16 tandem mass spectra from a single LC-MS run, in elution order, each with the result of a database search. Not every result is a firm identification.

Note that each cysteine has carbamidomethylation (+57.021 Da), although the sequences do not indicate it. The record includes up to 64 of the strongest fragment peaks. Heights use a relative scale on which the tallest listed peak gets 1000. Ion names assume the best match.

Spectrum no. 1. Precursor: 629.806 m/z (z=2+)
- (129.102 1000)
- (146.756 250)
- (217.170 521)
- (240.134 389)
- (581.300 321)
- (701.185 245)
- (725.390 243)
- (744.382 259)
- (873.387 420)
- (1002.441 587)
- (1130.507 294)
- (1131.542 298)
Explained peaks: 581.300 -> y5, 744.382 -> y6, 1002.441 -> y8, 1130.507 -> y9, 240.134 -> b2-NH3
Peptide call: KQEEYGSYVR
Probability correct: 0.90
PTMs: none
Chemical formula: C55H83N15O19
Share of listed intensity explained: 38%
Protein match: Uncharacterized protein (H312_02579, A0A059EYU3)
Residues the ladder does not order: G6-R10

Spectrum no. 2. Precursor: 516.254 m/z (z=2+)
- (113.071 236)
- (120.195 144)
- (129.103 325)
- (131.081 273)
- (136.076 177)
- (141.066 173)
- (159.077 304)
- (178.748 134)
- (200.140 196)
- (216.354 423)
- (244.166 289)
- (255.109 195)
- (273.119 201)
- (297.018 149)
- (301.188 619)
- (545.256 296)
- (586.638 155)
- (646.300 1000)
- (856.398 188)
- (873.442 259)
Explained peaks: 244.166 -> y2, 301.188 -> y3, 545.256 -> y5, 646.300 -> y6, 159.077 -> b2, 273.119 -> b3, 129.103 -> y1-H2O, 856.398 -> y8-NH3, 141.066 -> b2-H2O, 255.109 -> b3-H2O, 131.081 -> a2
Peptide call: GTNLTEDGPK
Probability correct: 0.99
PTMs: none
Chemical formula: C42H70N12O18
Share of listed intensity explained: 67%
Protein match: Tr-type G domain-containing protein (H312_02492, A0A059EYL3)
Residues the ladder does not order: G1-T2, E6-D7, P9-K10

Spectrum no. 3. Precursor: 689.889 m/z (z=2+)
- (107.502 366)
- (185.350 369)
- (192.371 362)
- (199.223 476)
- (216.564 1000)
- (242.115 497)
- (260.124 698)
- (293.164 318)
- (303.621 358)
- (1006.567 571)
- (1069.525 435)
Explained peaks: 1006.567 -> y10, 260.124 -> b3, 242.115 -> b3-H2O
Peptide call: SATISAANIAGFKK
Probability correct: 0.60
Other possibilities: another sequence or form (prob. 0.40)

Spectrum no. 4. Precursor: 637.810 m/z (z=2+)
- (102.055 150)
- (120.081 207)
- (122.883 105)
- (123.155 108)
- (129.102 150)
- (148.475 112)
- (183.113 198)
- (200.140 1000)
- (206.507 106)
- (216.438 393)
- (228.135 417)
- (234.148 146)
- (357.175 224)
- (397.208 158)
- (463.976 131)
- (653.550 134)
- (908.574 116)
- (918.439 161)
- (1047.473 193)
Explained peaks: 234.148 -> y2, 397.208 -> y3, 918.439 -> y8, 1047.473 -> y9, 228.135 -> b2, 357.175 -> b3, 129.102 -> y1-H2O, 200.140 -> a2, 102.055 -> E immonium, 120.081 -> F immonium
Peptide call: NLEMAATFYSK
Probability correct: 0.90
PTMs: none
Chemical formula: C57H87N13O18S
Share of listed intensity explained: 67%
Protein match: phosphopyruvate hydratase (H312_01500, A0A059F2B4)
Residues the ladder does not order: N1-L2, M4-F8, S10-K11

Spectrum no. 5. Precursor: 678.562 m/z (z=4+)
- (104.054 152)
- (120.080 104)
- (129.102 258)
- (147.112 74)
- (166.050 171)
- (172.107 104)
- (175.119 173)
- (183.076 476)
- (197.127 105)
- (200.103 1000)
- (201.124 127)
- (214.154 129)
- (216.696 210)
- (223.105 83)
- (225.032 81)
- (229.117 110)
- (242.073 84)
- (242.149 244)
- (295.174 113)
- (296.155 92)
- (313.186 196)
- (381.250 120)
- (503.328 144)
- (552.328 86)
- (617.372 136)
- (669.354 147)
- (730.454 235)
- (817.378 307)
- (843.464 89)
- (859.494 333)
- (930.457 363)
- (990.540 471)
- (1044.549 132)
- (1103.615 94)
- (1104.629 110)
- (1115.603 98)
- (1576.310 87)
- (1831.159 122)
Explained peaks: 175.119 -> y1, 503.328 -> y4, 617.372 -> y5, 730.454 -> y6, 859.494 -> y7, 990.540 -> y8, 1103.615 -> y9, 200.103 -> b2, 183.076 -> b2-NH3, 172.107 -> a2, 201.124 -> internal SL, 229.117 -> internal VE, 104.054 -> M immonium
Peptide call: AQVEGEKDMCGGCDALMELNSLKR
Probability correct: 0.90
PTMs: only the fixed ones
Chemical formula: C108H183N33O40S4
Share of listed intensity explained: 50%
Protein match: Polar tube protein 2 (H312_03393, A0A059EWU7)
Residues the ladder does not order: A1-Q2, V3-A15, S21-K23

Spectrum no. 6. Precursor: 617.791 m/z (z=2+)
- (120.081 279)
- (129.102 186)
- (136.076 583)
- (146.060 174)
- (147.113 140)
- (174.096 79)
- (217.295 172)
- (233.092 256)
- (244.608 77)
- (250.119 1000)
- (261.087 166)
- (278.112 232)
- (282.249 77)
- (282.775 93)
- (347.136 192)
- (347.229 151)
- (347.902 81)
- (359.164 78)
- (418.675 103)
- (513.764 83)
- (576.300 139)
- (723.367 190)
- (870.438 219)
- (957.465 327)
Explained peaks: 147.113 -> y1, 347.229 -> y3, 576.300 -> y5, 723.367 -> y6, 870.438 -> y7, 957.465 -> y8, 278.112 -> b2, 129.102 -> y1-H2O, 261.087 -> b2-NH3, 347.136 -> b3-H2O, 250.119 -> a2, 120.081 -> F immonium, 136.076 -> Y immonium
Peptide call: NYSFFNDSIK
Probability correct: 0.99
PTMs: none
Chemical formula: C57H79N13O18
Share of listed intensity explained: 75%
Protein match: V-SNARE coiled-coil homology domain-containing protein (H312_01569, A0A059F1P8)
Residues the ladder does not order: N1-Y2, N6-D7, S8-I9

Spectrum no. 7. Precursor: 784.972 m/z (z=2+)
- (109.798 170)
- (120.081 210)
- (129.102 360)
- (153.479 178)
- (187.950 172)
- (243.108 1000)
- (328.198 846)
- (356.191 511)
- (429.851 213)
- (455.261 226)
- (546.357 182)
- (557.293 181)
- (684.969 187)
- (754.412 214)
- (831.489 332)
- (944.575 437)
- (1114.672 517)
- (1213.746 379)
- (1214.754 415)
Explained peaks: 546.357 -> y5, 831.489 -> y8, 944.575 -> y9, 1114.672 -> y11, 1213.746 -> y12, 243.108 -> b3, 356.191 -> b4, 455.261 -> b5, 129.102 -> y1-H2O, 328.198 -> a4, 1214.754 -> y12+i
Peptide call: AGNIVGIIGIDSALKK
Probability correct: 0.90
PTMs: none
Chemical formula: C70H125N19O21
Share of listed intensity explained: 77%
Protein match: Elongation factor 2 (H312_02739, A0A059EXU3)
Residues the ladder does not order: A1-N3, G6-I7, G9-D11, S12-K16

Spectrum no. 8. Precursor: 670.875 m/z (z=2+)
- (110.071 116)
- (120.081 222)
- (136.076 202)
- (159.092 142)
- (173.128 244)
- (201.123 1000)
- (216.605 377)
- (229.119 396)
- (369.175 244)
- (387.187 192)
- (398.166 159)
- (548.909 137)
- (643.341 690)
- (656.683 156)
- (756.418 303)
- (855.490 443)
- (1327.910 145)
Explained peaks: 643.341 -> y6, 756.418 -> y7, 855.490 -> y8, 229.119 -> b2, 387.187 -> b4, 369.175 -> b4-H2O, 201.123 -> a2, 398.166 -> internal PNAD
Peptide call: DIGTVVLPNADVK
Probability correct: 0.90
PTMs: none
Chemical formula: C59H101N15O20
Share of listed intensity explained: 66%
Protein match: (d)CMP kinase (H312_02926, A0A059EXP5)
Residues the ladder does not order: D1-I2, G3-T4, P8-K13

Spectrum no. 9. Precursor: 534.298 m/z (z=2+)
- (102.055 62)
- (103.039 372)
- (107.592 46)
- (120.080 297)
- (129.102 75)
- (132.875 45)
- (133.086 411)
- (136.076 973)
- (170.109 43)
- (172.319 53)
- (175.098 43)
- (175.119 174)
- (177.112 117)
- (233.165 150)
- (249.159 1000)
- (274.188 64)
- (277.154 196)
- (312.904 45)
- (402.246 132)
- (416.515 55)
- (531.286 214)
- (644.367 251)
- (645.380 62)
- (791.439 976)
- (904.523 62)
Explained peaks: 175.119 -> y1, 402.246 -> y3, 531.286 -> y4, 644.367 -> y5, 791.439 -> y6, 904.523 -> y7, 277.154 -> b2, 249.159 -> a2, 102.055 -> E immonium, 120.080 -> F immonium, 136.076 -> Y immonium
Peptide call: YIFLENLR
Probability correct: 0.99
PTMs: none
Chemical formula: C51H78N12O13
Share of listed intensity explained: 73%
Protein match: Phosphoglycerate kinase (H312_01407, A0A059F261)
Residues the ladder does not order: N6-L7

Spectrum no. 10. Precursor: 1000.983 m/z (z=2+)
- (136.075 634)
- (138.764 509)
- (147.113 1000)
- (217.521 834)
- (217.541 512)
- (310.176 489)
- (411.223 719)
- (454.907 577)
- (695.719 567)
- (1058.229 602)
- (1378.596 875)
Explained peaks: 147.113 -> y1, 310.176 -> y2, 411.223 -> y3, 1378.596 -> b12, 136.075 -> Y immonium
Peptide call: TDFPRPESFGEDVLTYK
Probability correct: 0.90
PTMs: none
Chemical formula: C91H133N21O30
Share of listed intensity explained: 51%
Protein match: Trehalase (H312_00761, A0A059F430)
Residues the ladder does not order: T1-D12, V13-L14

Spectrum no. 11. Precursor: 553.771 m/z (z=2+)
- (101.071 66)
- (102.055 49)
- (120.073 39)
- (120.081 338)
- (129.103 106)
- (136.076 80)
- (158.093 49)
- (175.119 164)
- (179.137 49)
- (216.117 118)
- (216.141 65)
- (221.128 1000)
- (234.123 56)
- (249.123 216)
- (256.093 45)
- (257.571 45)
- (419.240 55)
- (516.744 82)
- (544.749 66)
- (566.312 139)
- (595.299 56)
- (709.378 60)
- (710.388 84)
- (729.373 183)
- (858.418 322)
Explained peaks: 175.119 -> y1, 419.240 -> y3, 566.312 -> y4, 729.373 -> y5, 858.418 -> y6, 249.123 -> b2, 158.093 -> y1-NH3, 221.128 -> a2, 102.055 -> E immonium, 120.081 -> F immonium, 136.076 -> Y immonium
Peptide call: TFEYFLMR
Probability correct: 0.99
PTMs: none
Chemical formula: C53H75N11O13S
Share of listed intensity explained: 73%
Protein match: Uncharacterized protein (H312_01590, A0A059F1E5)
Residues the ladder does not order: T1-F2, L6-M7

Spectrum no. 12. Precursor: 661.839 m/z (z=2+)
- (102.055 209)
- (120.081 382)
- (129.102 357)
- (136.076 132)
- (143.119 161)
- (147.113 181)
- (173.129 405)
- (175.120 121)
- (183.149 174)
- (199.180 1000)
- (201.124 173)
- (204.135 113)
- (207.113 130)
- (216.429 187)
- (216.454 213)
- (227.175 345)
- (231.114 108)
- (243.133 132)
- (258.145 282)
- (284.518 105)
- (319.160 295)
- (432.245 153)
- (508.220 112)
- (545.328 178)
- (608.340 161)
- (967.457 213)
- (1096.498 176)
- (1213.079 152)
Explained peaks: 147.113 -> y1, 204.135 -> y2, 319.160 -> y3, 432.245 -> y4, 545.328 -> y5, 967.457 -> y8, 1096.498 -> y9, 227.175 -> b2, 129.102 -> y1-H2O, 199.180 -> a2, 243.133 -> internal IE, 102.055 -> E immonium, 120.081 -> F immonium
Peptide call: IIECFDLLDGK
Probability correct: 0.99
PTMs: only the fixed ones
Chemical formula: C59H95N13O19S
Share of listed intensity explained: 59%
Protein match: Coatomer WD associated region domain-containing protein (H312_03026, A0A059EY12)
Residues the ladder does not order: C4-D6

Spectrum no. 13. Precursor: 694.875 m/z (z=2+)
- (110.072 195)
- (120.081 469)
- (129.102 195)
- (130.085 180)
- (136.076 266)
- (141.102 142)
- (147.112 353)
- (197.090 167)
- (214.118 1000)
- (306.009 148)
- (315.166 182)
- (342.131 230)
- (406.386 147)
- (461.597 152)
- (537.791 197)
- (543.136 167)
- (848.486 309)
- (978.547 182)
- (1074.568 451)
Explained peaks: 147.112 -> y1, 848.486 -> y7, 1074.568 -> y9, 537.791 -> y9²⁺, 214.118 -> b2, 315.166 -> b3, 129.102 -> y1-H2O, 130.085 -> y1-NH3, 197.090 -> b2-NH3, 342.131 -> internal PED, 120.081 -> F immonium
Peptide call: VNTPEDLINFVK
Probability correct: 0.90
PTMs: none
Chemical formula: C63H101N15O20
Share of listed intensity explained: 73%
Protein match: Trehalose-phosphatase (H312_02554, A0A059EZB2)
Residues the ladder does not order: V1-N2, P4-E5, D6-V11

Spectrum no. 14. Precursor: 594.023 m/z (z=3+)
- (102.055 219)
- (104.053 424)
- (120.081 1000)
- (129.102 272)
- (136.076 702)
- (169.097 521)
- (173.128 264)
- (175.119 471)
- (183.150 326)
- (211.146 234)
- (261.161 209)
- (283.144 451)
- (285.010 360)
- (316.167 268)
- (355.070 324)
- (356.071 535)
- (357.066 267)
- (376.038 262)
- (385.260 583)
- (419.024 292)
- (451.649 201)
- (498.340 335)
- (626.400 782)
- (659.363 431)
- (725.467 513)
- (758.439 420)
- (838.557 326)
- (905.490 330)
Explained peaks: 175.119 -> y1, 385.260 -> y3, 498.340 -> y4, 626.400 -> y5, 725.467 -> y6, 838.557 -> y7, 120.081 -> b2-H2O²⁺, 102.055 -> E immonium, 104.053 -> M immonium
Peptide call: KQLAQIMELVQLPLR
Probability correct: 0.90
PTMs: none
Chemical formula: C80H142N22O21S
Share of listed intensity explained: 41%
Protein match: Transitional endoplasmic reticulum ATPase (H312_01968, A0A059F104)
Residues the ladder does not order: K1-E8, P13-L14

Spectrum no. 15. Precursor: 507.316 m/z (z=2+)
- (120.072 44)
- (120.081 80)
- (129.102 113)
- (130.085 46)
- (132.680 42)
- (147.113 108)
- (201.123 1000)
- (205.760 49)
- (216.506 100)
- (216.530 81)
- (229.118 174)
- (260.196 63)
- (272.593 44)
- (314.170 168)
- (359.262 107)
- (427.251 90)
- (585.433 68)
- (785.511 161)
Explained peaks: 147.113 -> y1, 260.196 -> y2, 359.262 -> y3, 585.433 -> y5, 785.511 -> y7, 229.118 -> b2, 129.102 -> y1-H2O, 130.085 -> y1-NH3, 201.123 -> a2, 314.170 -> internal IAE
Peptide call: DIAELIVIK
Probability correct: 0.99
PTMs: none
Chemical formula: C47H84N10O14
Share of listed intensity explained: 79%
Protein match: Large ribosomal subunit protein uL10-like insertion domain-containing protein (H312_01363, A0A059F278)
Residues the ladder does not order: D1-I2, A3-E4

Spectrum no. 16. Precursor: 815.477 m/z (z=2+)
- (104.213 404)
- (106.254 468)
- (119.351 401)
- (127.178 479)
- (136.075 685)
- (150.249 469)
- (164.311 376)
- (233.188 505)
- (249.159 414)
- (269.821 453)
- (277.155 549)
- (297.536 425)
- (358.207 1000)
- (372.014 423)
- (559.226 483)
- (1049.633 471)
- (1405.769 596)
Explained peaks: 358.207 -> y3, 277.155 -> b2, 249.159 -> a2, 136.075 -> Y immonium
Peptide call: IYEIVDSLILIPNK
Probability correct: 0.60
Other possibilities: another sequence or form (prob. 0.40)

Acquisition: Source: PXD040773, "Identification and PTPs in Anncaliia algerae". The biological material was derived from Anncaliia algerae. The study sought new polar tube proteins of the microsporidian Anncaliia algerae. Polar tubes were purified from germinated spores, and their proteins were extracted in three ways (total extract, SDS extract, and sequential SDS then DTT extract) and identified by LC-MS/MS. Sample conditions: material: purified polar tubes from germinated spores; extract: sequential extract: 2.5% SDS, then 2.5% SDS with 100 mM DTT. The peptides come from proteins digested with trypsin. The peptide ions were fragmented by HCD; the mass spectrometer was Q Exactive HF.